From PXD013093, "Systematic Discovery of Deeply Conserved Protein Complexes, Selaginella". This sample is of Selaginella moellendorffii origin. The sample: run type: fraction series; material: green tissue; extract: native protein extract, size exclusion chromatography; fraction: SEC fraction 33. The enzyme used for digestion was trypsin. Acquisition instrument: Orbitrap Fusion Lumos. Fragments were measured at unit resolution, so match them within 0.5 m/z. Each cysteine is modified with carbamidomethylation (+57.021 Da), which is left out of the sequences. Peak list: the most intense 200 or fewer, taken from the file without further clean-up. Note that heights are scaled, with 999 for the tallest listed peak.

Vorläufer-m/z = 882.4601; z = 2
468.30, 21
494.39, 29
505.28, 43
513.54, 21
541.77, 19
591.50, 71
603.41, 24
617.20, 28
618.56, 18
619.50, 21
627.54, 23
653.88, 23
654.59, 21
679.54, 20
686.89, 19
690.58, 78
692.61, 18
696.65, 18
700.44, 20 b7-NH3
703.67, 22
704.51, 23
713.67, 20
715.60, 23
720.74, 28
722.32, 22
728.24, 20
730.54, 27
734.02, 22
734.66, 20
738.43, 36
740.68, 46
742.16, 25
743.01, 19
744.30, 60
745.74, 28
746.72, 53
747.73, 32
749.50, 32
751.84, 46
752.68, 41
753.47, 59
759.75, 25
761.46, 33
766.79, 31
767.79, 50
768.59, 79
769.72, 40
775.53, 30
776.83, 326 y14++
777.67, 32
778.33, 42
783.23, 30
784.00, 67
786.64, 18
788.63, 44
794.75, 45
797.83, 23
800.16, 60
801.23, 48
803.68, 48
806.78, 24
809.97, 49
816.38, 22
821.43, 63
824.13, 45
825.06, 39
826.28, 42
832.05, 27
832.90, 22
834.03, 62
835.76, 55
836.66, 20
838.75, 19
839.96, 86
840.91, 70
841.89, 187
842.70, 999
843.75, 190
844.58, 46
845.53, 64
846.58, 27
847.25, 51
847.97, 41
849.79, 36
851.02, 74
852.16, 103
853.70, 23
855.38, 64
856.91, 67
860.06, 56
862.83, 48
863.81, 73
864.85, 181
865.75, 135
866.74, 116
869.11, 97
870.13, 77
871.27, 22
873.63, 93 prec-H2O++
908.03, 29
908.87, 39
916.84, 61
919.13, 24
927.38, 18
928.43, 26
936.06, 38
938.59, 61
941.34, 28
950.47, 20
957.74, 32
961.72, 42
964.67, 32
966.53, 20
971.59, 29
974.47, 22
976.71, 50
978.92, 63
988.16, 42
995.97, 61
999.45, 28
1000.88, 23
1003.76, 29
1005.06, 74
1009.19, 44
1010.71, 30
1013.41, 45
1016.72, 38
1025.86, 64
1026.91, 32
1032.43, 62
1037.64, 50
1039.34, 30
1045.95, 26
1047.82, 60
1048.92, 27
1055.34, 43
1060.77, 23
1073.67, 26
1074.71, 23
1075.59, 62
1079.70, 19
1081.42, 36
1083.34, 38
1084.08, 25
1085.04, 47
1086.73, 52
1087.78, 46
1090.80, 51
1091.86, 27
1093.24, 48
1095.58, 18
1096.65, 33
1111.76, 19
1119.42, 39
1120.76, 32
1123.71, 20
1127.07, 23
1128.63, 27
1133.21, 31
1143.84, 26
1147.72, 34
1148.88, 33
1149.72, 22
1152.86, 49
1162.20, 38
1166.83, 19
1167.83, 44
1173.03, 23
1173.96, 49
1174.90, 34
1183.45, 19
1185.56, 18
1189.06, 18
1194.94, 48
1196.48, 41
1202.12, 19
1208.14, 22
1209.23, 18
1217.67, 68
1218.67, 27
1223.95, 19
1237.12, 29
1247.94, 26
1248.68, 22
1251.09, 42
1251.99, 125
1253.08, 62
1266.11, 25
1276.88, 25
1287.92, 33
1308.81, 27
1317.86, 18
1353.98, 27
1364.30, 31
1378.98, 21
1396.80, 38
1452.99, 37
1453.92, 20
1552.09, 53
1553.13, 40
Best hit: IVVGSNFDEIVLDESK
How sure: strong, 90%
Modifications: none
Elemental formula: C78H126N18O28
Monoisotopic mass: 1762.8989 Da
Mass error: +3.8 ppm
Explained intensity: 5%
Cleavages seen: 1 of 15
Order taken from the database: I1-V2, V3-K16